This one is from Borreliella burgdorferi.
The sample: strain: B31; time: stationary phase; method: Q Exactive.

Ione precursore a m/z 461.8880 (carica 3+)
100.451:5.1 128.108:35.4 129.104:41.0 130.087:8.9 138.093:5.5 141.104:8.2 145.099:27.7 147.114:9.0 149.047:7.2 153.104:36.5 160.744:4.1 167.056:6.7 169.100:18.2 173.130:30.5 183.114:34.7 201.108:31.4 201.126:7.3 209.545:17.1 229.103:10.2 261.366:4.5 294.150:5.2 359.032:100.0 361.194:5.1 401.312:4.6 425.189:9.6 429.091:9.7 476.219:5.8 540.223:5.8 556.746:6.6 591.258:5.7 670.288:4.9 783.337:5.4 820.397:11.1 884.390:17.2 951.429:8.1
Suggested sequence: VTAPMTDKDMM(+15.99)K (prob. 0.85); VTAPMTDKDM(+15.99)MK (prob. 0.15)
The fragments leave the site open.
Chemical formula: C56H98N14O20S3 | Share of listed intensity explained: 38% | Bonds covered: 8 of 11 | Residues the ladder does not order: V1-T2, P4-M5, D7-K8
Peak assignments for the first candidate:
| m/z | ion |
|---|---|
| 147.11 | y1 |
| 294.15 | y2 |
| 425.19 | y3 |
| 540.22 | y4 |
| 783.34 | y6 |
| 884.39 | y7 |
| 556.75 | y9^2 |
| 201.13 | b2 |
| 129.10 | y1-H2O |
| 130.09 | y1-NH3 |
| 361.19 | y3-CH4SO |
| 476.22 | y4-CH4SO |
| 820.40 | y7-CH4SO |
| 951.43 | y8-CH4SO |
| 183.11 | b2-H2O |
| 173.13 | a2 |